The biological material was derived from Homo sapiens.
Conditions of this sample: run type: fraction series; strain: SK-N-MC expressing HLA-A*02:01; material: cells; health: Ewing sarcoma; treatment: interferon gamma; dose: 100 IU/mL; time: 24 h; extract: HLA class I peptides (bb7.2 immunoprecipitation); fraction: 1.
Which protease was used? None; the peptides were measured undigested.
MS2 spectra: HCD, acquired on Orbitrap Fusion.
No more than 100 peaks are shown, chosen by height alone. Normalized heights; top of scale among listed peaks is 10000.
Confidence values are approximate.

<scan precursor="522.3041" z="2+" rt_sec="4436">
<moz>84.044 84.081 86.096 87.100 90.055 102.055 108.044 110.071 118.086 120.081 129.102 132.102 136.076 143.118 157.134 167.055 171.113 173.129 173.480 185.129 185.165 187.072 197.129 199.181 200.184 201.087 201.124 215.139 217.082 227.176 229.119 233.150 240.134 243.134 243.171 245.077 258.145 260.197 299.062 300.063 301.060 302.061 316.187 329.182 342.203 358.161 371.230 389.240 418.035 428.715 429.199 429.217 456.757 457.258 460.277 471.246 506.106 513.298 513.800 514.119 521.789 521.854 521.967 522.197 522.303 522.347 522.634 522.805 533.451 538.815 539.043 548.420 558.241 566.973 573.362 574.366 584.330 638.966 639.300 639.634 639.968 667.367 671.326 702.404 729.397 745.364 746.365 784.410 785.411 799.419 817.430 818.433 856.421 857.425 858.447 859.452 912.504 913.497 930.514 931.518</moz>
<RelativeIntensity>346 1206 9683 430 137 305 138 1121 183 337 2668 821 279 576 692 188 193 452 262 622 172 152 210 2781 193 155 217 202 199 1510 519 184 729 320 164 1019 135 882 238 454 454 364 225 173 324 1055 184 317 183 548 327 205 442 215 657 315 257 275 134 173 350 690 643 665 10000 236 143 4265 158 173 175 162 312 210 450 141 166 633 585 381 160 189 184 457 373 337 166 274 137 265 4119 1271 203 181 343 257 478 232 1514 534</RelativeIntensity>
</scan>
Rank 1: ILDELAEKL
Reliability: 0.99
Matched intensity: 74%
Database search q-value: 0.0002
Protein match: Endophilin-A2 (SH3GL1, Q99961)
Peaks accounted for:
immonium E-H2O	84.044
immonium K-NH3	84.081
immonium L/I	86.096
immonium L/I 13C	87.100
immonium E	102.055
y1	132.102
internal LA-CO	157.134
internal LA	185.129
a2	199.181
a2 13C	200.184
internal AE	201.087
internal LD-CO	201.124
internal EL-CO	215.139
internal DE-CO	217.082
b2	227.176
internal LD	229.119
internal EK-H2O	240.134
internal EL	243.134
y2-NH3	243.171
internal DE	245.077
internal EK	258.145
y2	260.197
internal AEK	329.182
b3	342.203
internal LDE	358.161
y3-H2O	371.230
y3	389.240
internal DELA	429.199
b8^2	456.757
b8^2 13C	457.258
y4	460.277
b4	471.246
prec-H2O^2	513.298
prec-H2O^2 13C	513.800
prec^2	522.303
prec^2 13C	522.805
y5	573.362
y5 13C	574.366
b5	584.330
y6	702.404
b7	784.410
b7 13C	785.411
y7-H2O	799.419
y7	817.430
y7 13C	818.433
b8	912.504
y8	930.514
y8 13C	931.518